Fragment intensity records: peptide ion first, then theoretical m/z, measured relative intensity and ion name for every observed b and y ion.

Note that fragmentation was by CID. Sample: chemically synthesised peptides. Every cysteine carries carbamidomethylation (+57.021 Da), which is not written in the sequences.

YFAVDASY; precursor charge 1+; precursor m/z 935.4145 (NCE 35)
mz 311.139 abundance 19 annotation b_2,
mz 340.150 abundance 1 annotation y_3,
mz 382.176 abundance 41 annotation b_3,
mz 455.177 abundance 5 annotation y_4,
mz 481.245 abundance 25 annotation b_4,
mz 554.246 abundance 18 annotation y_5,
mz 596.271 abundance 40 annotation b_5,
mz 625.283 abundance 19 annotation y_6,
mz 667.309 abundance 89 annotation b_6,
mz 754.341 abundance 100 annotation b_7,
mz 772.351 abundance 3 annotation y_7

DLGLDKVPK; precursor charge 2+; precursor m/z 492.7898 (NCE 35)
mz 147.113 abundance 3 annotation y_1,
mz 229.118 abundance 29 annotation b_2,
mz 244.166 abundance 54 annotation y_2,
mz 286.140 abundance 29 annotation b_3,
mz 293.682 abundance 2 annotation y_5++,
mz 343.234 abundance 14 annotation y_3,
mz 350.224 abundance 6 annotation y_6++,
mz 371.211 abundance 14 annotation b_7++,
mz 378.734 abundance 82 annotation y_7++,
mz 399.224 abundance 14 annotation b_4,
mz 419.737 abundance 7 annotation b_8++,
mz 435.276 abundance 100 annotation y_8++,
mz 471.329 abundance 88 annotation y_4,
mz 514.251 abundance 21 annotation b_5,
mz 586.356 abundance 47 annotation y_5,
mz 642.346 abundance 12 annotation b_6,
mz 699.440 abundance 17 annotation y_6,
mz 741.414 abundance 75 annotation b_7,
mz 756.461 abundance 94 annotation y_7,
mz 838.467 abundance 7 annotation b_8

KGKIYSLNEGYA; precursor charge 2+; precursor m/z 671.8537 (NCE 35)
mz 253.118 abundance 9 annotation y_2,
mz 310.140 abundance 3 annotation y_3,
mz 314.219 abundance 5 annotation b_3,
mz 427.303 abundance 13 annotation b_4,
mz 439.182 abundance 4 annotation y_4,
mz 452.766 abundance 2 annotation b_8++,
mz 517.287 abundance 11 annotation b_9++,
mz 545.798 abundance 20 annotation b_10++,
mz 553.225 abundance 10 annotation y_5,
mz 590.366 abundance 28 annotation b_5,
mz 607.806 abundance 3 annotation y_11++,
mz 627.330 abundance 100 annotation b_11++,
mz 677.398 abundance 5 annotation b_6,
mz 753.341 abundance 8 annotation y_7,
mz 790.482 abundance 24 annotation b_7,
mz 904.525 abundance 17 annotation b_8,
mz 916.405 abundance 11 annotation y_8,
mz 1029.489 abundance 2 annotation y_9,
mz 1033.568 abundance 21 annotation b_9,
mz 1090.589 abundance 31 annotation b_10,
mz 1157.584 abundance 2 annotation y_10,
mz 1214.605 abundance 13 annotation y_11

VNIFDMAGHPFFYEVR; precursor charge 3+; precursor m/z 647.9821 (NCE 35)
mz 214.119 abundance 11 annotation b_2,
mz 327.203 abundance 7 annotation b_3,
mz 430.719 abundance 2 annotation y_6++,
mz 474.271 abundance 3 annotation b_4,
mz 479.245 abundance 4 annotation y_7++,
mz 493.232 abundance 2 annotation b_9++,
mz 547.775 abundance 3 annotation y_8++,
mz 566.293 abundance 2 annotation y_4,
mz 576.285 abundance 14 annotation y_9++,
mz 589.298 abundance 4 annotation b_5,
mz 611.804 abundance 8 annotation y_10++,
mz 615.292 abundance 2 annotation b_11++,
mz 677.324 abundance 11 annotation y_11++,
mz 713.362 abundance 4 annotation y_5,
mz 720.339 abundance 2 annotation b_6,
mz 734.838 abundance 45 annotation y_12++,
mz 791.376 abundance 2 annotation b_7,
mz 808.372 abundance 100 annotation y_13++,
mz 848.397 abundance 3 annotation b_8,
mz 864.914 abundance 83 annotation y_14++,
mz 921.935 abundance 14 annotation y_15++,
mz 957.483 abundance 3 annotation y_7,
mz 985.456 abundance 1 annotation b_9